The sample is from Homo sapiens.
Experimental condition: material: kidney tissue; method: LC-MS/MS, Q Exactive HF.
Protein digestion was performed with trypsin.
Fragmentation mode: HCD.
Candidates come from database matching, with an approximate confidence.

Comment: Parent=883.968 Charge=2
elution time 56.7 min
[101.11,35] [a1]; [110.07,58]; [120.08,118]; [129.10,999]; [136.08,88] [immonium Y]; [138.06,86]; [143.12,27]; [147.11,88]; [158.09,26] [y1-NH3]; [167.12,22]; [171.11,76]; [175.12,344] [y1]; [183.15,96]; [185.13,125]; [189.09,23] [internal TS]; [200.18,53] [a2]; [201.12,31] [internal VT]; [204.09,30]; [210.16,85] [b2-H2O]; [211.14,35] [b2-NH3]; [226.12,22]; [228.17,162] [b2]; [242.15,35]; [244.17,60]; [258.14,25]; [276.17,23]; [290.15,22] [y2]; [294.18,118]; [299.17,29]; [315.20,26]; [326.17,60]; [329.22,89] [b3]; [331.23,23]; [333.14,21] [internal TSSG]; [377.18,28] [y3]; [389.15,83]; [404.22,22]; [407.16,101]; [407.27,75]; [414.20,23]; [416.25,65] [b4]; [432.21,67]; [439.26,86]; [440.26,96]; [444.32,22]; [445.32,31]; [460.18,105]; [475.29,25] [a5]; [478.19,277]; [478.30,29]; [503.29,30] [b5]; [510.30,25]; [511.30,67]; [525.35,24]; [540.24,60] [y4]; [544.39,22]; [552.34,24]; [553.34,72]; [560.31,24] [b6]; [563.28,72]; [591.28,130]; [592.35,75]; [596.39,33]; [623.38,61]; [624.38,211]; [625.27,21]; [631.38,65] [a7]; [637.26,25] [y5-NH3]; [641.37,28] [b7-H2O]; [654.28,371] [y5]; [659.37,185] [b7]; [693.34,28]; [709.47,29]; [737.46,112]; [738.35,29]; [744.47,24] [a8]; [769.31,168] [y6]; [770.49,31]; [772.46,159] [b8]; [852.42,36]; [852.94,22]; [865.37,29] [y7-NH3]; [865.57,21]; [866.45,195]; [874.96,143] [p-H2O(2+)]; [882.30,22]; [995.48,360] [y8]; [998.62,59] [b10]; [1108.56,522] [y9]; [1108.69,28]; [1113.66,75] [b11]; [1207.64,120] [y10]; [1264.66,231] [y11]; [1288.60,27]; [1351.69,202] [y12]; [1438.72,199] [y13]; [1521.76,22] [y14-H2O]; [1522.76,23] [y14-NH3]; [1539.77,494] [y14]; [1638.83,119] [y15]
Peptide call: KVTSSGVLLLDNYSDR
Reliability: 0.99
Calculated mass: 1765.9210 Da; Neutral mass: 1765.921 Da; Residues the ladder does not order: none